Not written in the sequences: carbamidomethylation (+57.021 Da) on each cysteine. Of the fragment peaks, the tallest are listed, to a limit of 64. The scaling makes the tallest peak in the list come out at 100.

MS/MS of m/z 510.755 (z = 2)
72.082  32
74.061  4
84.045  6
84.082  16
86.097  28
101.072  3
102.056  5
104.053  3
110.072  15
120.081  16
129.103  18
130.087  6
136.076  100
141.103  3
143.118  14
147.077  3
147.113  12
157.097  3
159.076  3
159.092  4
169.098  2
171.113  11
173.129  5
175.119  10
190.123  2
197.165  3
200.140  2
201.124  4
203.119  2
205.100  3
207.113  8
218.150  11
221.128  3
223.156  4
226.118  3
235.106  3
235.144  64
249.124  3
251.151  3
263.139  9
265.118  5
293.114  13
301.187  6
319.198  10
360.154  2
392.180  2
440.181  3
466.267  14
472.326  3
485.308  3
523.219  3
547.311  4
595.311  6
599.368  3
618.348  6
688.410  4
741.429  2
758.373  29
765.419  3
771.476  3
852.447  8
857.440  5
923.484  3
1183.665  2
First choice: YVYEFTAK
How sure: high, 99%
Mods: none
Intensity explained: 69%
Bonds covered: 7 of 7
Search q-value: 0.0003
Protein: BTB domain-containing protein (SMACR_08814, A0A8S8ZJ08)
Protein's organism: Sordaria macrospora
Neutral mass: 1019.495 Da
What each peak is:
72.082 Imm-V
74.061 Imm-T
84.045 Imm-E-18
84.082 Imm-K-17
102.056 Imm-E
120.081 Imm-F
129.103 y1-18
130.087 y1-17
136.076 Imm-Y
147.113 y1
200.140 y2-18
201.124 y2-17
218.150 y2
221.128 int. FT-28
235.144 a2
249.124 int. FT
263.139 b2
265.118 int. YE-28
293.114 int. YE
301.187 y3-18
319.198 y3
392.180 int. VYE
440.181 int. YEF
466.267 y4
595.311 y5
758.373 y6
857.440 y7

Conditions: The specimen is from Sordaria macrospora. Recorded for this sample: material: mycelium; medium: Sordaria Westergaard's medium with 50 nM biotin and 40 mg/L arginine; time: 4 days growth; treatment: biotin boost 10 µM, 30 min; extract: biotin affinity purification (Strep-Tactin). Digestion: trypsin. Recorded on Q Exactive HF. These are deconvoluted peaks, so an ion of higher charge, the precursor included, can appear at its 1+ m/z.